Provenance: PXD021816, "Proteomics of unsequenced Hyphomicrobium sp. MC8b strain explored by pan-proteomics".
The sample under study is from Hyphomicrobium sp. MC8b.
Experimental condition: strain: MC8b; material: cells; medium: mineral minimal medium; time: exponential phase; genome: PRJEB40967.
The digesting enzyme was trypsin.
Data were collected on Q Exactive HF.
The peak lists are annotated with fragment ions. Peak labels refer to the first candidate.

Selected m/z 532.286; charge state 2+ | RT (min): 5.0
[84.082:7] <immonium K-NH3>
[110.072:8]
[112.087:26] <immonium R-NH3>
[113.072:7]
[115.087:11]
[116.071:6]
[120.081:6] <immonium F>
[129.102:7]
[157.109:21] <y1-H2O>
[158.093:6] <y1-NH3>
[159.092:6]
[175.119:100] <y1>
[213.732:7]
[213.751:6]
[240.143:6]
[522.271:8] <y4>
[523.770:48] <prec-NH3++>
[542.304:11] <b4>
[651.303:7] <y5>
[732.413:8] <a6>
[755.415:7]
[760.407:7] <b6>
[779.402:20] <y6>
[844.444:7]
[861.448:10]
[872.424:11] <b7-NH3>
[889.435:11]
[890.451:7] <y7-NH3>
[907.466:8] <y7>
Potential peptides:
#1 RQKEFAER (confidence 0.99)
Mods: none
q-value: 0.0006
Order not shown by the fragments: F5-A6